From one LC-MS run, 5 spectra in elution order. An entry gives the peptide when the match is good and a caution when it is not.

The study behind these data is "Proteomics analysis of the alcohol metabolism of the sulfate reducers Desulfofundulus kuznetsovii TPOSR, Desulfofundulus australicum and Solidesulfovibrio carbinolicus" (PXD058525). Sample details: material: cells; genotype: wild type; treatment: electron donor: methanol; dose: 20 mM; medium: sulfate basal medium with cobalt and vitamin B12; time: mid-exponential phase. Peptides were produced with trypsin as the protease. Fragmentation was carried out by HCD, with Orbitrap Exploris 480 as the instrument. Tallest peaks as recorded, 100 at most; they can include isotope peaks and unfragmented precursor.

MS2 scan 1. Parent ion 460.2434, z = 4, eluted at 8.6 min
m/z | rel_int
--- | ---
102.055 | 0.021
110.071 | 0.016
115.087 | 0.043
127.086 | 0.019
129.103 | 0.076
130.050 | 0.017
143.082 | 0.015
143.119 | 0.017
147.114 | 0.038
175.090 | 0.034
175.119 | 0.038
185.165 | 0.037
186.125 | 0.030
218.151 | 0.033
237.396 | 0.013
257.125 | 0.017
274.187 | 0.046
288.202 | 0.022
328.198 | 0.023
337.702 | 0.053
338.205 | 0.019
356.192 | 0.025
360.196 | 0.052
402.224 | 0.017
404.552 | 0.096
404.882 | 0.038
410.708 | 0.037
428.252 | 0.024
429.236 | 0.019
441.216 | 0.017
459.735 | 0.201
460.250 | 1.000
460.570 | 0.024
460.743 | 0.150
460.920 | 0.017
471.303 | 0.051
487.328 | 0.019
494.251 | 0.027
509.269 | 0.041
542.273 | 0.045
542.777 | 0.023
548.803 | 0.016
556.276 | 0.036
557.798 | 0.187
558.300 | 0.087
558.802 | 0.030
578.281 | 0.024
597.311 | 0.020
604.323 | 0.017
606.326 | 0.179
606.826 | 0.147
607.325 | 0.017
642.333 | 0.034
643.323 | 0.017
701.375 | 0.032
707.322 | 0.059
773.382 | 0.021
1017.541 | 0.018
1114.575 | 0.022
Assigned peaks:
102.055 → imm. E
115.087 → a2
129.103 → y1-H2O
143.082 → b2
147.114 → y1
257.125 → b3
328.198 → a4
356.192 → b4
404.552 → y11+++
471.303 → y4
509.269 → y9++
548.803 → y10-H2O++
556.276 → b6
557.798 → y10++
558.300 → y10++ 13C
558.802 → y10++ 13C2
597.311 → y11-H2O++
606.326 → y11++
606.826 → y11++ 13C
607.325 → y11++ 13C2
1017.541 → y9
1114.575 → y10
Best match: AANVAEAPPSDESKPARK, high, 99%

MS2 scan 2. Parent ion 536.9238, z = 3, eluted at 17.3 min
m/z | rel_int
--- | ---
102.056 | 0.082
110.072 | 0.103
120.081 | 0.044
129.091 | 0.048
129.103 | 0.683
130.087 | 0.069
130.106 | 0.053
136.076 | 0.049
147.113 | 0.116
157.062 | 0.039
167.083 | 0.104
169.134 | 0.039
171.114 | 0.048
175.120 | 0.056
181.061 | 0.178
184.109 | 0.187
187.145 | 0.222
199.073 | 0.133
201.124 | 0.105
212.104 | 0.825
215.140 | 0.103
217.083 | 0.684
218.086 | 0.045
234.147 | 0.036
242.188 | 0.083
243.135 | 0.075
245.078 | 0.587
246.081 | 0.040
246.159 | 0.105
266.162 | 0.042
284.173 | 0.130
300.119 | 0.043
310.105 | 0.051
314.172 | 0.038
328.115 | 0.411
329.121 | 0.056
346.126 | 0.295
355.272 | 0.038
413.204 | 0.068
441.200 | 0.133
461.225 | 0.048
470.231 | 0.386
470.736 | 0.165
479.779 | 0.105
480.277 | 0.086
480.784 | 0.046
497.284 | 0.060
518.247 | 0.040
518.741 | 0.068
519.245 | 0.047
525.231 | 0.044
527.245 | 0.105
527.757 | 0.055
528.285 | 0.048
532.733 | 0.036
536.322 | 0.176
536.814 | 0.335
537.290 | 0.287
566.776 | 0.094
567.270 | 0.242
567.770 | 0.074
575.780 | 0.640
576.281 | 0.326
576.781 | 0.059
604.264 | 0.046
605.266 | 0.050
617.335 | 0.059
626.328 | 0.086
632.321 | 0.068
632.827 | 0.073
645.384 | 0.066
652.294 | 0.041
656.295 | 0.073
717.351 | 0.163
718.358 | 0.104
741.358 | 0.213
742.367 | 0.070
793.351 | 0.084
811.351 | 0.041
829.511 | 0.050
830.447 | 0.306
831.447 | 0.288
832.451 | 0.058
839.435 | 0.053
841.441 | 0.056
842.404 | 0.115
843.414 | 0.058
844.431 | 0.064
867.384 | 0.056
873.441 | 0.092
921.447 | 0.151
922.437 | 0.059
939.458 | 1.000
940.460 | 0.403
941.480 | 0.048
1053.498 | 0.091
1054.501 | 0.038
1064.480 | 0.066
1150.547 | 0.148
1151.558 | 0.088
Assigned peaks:
102.056 → imm. E
110.072 → imm. H
129.103 → y1-H2O
130.087 → y1-NH3
130.106 → y1-H2O 13C
147.113 → y1
184.109 → internal PN-CO
187.145 → internal TI-CO
212.104 → internal PN
215.140 → internal TI
217.083 → a2
218.086 → a2 13C
245.078 → b2
246.081 → b2 13C
266.162 → y2-H2O
284.173 → y2
328.115 → b3-H2O
329.121 → b3-H2O 13C
346.126 → b3
441.200 → b4-H2O
461.225 → y8-H2O++
470.231 → y8++
470.736 → y8++ 13C
497.284 → y4
518.247 → y9-H2O++
518.741 → y9-NH3++
519.245 → y9-NH3++ 13C
525.231 → internal PNPTD
566.776 → y10-H2O++
567.270 → y10-NH3++
567.770 → y10-NH3++ 13C
575.780 → y10++
576.281 → y10++ 13C
576.781 → y10++ 13C2
626.328 → y5
632.321 → y11++
632.827 → y11++ 13C
652.294 → b6-H2O
656.295 → internal PTDENV
741.358 → y6
742.367 → y6 13C
842.404 → y7
843.414 → y7 13C
921.447 → y8-H2O
922.437 → y8-NH3
939.458 → y8
940.460 → y8 13C
1053.498 → y9
1054.501 → y9 13C
1150.547 → y10
1151.558 → y10 13C
Best match: DETIPNPTDENVHK, high, 99%

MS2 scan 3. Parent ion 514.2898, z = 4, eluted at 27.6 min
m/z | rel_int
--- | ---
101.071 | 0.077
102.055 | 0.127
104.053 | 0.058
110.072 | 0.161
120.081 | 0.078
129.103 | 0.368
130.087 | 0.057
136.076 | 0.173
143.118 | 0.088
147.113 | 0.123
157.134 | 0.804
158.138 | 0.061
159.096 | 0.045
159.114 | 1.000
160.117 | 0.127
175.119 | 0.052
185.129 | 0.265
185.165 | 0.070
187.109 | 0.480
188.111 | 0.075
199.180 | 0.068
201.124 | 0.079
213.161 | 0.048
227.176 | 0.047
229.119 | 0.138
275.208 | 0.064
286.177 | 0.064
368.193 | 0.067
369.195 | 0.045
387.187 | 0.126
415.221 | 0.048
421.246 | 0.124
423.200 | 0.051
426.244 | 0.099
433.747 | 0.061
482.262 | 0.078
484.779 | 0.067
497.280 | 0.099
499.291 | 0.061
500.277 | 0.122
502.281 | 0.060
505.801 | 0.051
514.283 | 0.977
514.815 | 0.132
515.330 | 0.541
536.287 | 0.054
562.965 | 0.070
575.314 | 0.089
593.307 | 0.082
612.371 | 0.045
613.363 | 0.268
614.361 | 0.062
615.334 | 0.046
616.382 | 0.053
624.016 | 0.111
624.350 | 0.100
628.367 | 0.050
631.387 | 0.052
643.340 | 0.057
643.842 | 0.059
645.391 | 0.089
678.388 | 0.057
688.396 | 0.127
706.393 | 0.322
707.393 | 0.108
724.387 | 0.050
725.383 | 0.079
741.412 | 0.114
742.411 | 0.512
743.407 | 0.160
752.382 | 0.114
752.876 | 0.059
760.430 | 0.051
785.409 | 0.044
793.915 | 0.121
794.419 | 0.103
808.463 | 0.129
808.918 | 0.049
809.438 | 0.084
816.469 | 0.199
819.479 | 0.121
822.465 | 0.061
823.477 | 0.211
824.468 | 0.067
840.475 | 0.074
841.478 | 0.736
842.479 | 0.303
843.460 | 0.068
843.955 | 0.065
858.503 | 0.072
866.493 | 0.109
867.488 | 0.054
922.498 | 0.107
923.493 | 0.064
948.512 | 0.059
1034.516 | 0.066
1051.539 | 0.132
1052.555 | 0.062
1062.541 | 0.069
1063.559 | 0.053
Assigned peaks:
101.071 → imm. Q
102.055 → imm. E
110.072 → imm. H
129.103 → y1-H2O
130.087 → y1-NH3
136.076 → imm. Y
147.113 → y1
157.134 → a2
158.138 → a2 13C
185.129 → b2
275.208 → y2
423.200 → internal HN(+0.98)GI
499.291 → internal QEIK
615.334 → b12-NH3++
624.016 → y16+++
624.350 → y16+++ 13C
628.367 → y5-NH3
645.391 → y5
725.383 → y12++
785.409 → y13-NH3++
793.915 → y13++
794.419 → y13++ 13C
808.463 → y6
843.460 → y14++
843.955 → y14++ 13C
922.498 → y7
923.493 → y7 13C
1034.516 → y8-NH3
1051.539 → y8
Best match: AIALVHN(+0.98)GIIENYQEIKK, fairly high, 95%

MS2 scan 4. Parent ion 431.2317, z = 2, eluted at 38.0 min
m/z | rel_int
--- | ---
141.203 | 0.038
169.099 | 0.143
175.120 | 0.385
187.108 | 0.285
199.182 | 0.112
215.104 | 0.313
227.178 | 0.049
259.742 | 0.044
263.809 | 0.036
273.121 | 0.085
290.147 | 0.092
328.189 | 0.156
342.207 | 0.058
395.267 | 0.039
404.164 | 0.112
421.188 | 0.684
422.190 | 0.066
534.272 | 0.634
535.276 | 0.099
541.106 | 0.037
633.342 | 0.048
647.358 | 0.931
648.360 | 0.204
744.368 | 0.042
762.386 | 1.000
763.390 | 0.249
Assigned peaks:
175.120 → y1
187.108 → a2
199.182 → internal LI-CO
215.104 → b2
227.178 → internal LI
273.121 → y2-NH3
290.147 → y2
328.189 → b3
342.207 → internal DLI
404.164 → y3-NH3
421.188 → y3
422.190 → y3 13C
534.272 → y4
535.276 → y4 13C
647.358 → y5
648.360 → y5 13C
744.368 → y6-H2O
762.386 → y6
763.390 → y6 13C
Best match: VDLIMDR, high, 99%

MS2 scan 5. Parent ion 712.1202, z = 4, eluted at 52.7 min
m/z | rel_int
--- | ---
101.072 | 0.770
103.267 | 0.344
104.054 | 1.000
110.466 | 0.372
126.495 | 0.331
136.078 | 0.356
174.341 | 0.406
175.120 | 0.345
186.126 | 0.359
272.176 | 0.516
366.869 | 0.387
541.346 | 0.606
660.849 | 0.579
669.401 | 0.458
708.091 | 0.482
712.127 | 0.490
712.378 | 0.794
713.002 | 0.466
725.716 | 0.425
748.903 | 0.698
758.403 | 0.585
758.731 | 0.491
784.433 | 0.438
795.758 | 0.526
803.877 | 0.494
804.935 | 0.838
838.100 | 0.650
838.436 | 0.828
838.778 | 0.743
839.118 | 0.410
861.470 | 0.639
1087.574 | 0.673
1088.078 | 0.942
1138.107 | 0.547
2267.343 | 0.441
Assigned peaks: nothing assigned
Best match: unknown